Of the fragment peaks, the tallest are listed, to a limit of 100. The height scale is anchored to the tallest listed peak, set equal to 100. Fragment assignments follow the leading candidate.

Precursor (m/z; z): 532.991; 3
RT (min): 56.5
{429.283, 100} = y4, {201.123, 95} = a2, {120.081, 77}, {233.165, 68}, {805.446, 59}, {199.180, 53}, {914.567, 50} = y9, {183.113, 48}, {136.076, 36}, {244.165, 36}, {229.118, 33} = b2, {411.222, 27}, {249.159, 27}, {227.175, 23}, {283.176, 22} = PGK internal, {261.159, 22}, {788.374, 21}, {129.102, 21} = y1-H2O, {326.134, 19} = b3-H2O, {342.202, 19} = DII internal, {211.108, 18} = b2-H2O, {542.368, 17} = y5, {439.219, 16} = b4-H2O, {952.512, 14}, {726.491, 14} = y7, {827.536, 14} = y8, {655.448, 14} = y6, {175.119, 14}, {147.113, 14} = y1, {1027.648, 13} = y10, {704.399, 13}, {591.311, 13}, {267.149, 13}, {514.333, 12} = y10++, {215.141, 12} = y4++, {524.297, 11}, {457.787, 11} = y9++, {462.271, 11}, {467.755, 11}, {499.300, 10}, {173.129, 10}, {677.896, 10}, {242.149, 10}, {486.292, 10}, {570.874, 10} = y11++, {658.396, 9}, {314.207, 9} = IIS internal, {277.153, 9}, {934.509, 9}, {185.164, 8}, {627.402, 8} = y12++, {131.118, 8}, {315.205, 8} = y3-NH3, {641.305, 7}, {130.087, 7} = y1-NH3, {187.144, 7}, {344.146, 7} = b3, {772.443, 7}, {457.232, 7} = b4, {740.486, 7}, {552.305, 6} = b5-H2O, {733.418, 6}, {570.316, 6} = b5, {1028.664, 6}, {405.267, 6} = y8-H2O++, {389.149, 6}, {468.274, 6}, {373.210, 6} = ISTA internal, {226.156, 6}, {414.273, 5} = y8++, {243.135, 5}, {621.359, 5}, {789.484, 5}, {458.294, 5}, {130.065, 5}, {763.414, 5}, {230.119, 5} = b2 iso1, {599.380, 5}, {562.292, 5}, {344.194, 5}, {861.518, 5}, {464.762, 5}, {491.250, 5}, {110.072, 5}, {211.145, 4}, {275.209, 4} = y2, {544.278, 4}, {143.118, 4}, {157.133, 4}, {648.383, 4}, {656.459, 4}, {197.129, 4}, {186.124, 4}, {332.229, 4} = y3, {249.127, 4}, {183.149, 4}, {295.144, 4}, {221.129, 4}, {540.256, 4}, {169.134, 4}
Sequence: EVDIIISTALIPGKK (confidence 99%)
Chemical formula: C73H129N17O22; Theoretical neutral mass: 1595.9498 Da; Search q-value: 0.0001; Protein match: NAD(P) transhydrogenase, mitochondrial (PSYICH_LOCUS5316, A0A9P0CQP4); Residues: 317-331; Observed mass: 1595.951 Da
Likely co-fragmented peptide: LFTLEFAPK (2+, m/z 533.30): y2 (244.165), b2 (261.159), y4 (462.271), y5 (591.311), y6 (704.399), y7 (805.446), y8 (952.512)

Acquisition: organism=Psylliodes chrysocephalus. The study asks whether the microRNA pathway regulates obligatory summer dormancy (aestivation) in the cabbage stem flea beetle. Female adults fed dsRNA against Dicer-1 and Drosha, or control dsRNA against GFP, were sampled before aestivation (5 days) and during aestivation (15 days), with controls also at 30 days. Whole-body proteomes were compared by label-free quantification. Cleaved with trypsin. How were the spectra acquired? On Q Exactive, using HCD.